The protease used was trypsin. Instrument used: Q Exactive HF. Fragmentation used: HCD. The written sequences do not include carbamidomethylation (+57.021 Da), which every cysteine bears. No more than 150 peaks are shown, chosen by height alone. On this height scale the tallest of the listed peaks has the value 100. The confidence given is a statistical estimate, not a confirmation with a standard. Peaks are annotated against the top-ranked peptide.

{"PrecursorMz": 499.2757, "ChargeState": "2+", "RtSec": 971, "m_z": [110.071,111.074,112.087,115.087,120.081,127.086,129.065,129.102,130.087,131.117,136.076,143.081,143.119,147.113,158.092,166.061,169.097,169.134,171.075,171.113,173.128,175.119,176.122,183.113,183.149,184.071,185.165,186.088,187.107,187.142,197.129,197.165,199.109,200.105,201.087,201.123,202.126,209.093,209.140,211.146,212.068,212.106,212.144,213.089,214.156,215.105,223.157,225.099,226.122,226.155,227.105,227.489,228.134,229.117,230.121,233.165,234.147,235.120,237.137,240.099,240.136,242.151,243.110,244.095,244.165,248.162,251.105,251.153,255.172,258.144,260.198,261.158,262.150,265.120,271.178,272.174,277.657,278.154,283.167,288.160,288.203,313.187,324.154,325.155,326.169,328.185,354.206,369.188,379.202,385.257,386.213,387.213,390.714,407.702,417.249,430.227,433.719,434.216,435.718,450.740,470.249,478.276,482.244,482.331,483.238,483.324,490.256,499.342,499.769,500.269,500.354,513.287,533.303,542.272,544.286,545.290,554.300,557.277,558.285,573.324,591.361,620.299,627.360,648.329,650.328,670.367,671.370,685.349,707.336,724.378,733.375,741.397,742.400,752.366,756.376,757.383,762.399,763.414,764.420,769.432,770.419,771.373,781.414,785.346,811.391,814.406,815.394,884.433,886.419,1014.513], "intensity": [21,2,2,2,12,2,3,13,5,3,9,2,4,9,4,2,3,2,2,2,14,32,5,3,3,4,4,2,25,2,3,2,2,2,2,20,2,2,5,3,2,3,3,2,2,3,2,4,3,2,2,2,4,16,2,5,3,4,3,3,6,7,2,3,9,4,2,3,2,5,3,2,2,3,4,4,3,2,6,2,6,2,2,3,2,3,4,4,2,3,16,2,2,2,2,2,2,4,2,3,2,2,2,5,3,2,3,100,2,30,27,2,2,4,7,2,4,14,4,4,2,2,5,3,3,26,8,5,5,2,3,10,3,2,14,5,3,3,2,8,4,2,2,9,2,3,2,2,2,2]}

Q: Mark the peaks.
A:
y1 175.119
y2 262.150
y4 470.249
y5 557.277
y6 670.367
y7 769.432
b2 229.117
b3 328.185
y1-NH3 158.092
a2 201.123
imm H 110.071
imm R-NH3 112.087
imm H 13C 111.074
y1 13C 176.122
a2 13C 202.126
b2 13C 230.121
y5 13C 558.285
y6 13C 671.370

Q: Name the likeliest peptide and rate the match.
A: DLVLSAHSR
Assignment confidence: firm, 98%

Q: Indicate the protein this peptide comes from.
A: Spliceosome associated factor 3, U4/U6 recycling protein (SART3, A0ABI0NTJ2), residues 362 to 370.

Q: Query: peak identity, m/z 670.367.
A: The peak at m/z 670.367 is the ion y6, which here means the last 6 residues (LSAHSR), charge 1+.